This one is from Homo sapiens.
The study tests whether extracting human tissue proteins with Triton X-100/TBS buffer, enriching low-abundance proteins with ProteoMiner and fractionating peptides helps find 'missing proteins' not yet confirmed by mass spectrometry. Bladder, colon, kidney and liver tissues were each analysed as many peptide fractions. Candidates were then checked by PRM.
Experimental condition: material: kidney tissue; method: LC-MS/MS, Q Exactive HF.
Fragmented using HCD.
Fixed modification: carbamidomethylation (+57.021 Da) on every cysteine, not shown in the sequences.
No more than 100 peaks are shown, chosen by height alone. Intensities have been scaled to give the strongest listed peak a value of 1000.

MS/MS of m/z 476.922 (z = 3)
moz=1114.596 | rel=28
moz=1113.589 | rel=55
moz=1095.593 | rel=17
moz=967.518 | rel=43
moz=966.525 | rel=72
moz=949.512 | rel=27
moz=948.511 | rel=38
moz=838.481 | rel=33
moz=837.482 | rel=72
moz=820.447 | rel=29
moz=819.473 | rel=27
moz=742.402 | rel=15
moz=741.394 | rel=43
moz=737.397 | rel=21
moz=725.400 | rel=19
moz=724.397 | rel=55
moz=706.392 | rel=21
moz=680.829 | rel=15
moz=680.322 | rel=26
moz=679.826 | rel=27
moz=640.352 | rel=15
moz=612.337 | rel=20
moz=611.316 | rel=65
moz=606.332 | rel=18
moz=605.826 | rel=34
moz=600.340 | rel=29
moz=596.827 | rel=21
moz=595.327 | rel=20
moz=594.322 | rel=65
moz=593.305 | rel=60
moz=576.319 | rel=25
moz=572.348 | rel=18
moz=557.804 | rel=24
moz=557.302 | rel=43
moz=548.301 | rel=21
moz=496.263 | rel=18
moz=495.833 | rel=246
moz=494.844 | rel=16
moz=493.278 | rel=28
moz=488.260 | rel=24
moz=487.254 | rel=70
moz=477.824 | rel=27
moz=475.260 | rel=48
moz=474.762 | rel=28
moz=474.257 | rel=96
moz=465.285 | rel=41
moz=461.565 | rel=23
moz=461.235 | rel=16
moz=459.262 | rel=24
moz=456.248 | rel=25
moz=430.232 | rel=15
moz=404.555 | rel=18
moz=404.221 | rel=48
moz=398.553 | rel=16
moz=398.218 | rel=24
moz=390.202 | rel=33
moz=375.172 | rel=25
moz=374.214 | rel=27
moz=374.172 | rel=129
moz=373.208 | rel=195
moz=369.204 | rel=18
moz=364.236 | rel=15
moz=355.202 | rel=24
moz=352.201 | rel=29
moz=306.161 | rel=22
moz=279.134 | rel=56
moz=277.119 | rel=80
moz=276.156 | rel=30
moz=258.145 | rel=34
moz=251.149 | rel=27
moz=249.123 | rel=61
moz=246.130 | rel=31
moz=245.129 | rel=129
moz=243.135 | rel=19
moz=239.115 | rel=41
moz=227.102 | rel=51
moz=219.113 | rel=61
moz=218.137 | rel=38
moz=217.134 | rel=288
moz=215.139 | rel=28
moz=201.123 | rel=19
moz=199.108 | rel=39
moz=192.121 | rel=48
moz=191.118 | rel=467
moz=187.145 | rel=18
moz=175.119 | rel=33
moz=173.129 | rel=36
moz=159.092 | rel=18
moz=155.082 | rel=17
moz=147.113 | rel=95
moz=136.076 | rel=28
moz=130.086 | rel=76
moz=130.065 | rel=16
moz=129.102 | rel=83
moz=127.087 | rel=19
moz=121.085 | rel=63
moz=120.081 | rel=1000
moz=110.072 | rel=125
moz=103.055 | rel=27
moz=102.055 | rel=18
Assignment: AFPFELLHTPEK (confidence 99%)
Mods: none; Chemical formula: C69H101N15O18; Share of listed intensity explained: 80%; Cleavages seen: 10 of 11; Precursor neutral mass: 1427.744 Da; Order not fixed by the main ion series: A1-F2
Marked peaks: imm(E) 102.055, imm(H) 110.072, imm(F) 120.081, imm(F) isotope 121.085, y1-H2O 129.102, y1-NH3 130.086, y1 147.113, a2 191.118, a2 isotope 192.121, internal TP 199.108, internal EL-CO 215.139, internal FP-CO 217.134, internal FP-CO isotope 218.137, b2 219.113, internal PE 227.102, internal HT 239.115, internal EL 243.135, internal FP 245.129, internal FE-CO 249.123, internal LH 251.149, y2-H2O 258.145, y2 276.156, internal FE 277.119, y5 2+ 306.161, internal LHT 352.201, y3-H2O 355.202, internal LLH 364.236, y3 373.208, internal PFE 374.172, y3 isotope 374.214, internal PFE isotope 375.172, internal FEL 390.202, y10 3+ 404.221, y10 3+ isotope 404.555, y4-H2O 456.248, internal LLHT 465.285, y4 474.257, y4 isotope 475.260, internal PFEL 487.254, internal PFEL isotope 488.260, internal ELLH 493.278, y9-H2O 2+ 548.301, y9 2+ 557.302, y9 2+ isotope 557.804, y5-H2O 593.305, y10-H2O 2+ 596.827, internal PFELL 600.340, y10 2+ 605.826, y10 2+ isotope 606.332, y5 611.316, y6-H2O 706.392, y6 724.397, y6 isotope 725.400, internal PFELLH 737.397, y7-H2O 819.473, y7 837.482, y7 isotope 838.481, y8-H2O 948.511, y8-H2O isotope 949.512, y8 966.525, y9-H2O 1095.593, y9 1113.589, y9 isotope 1114.596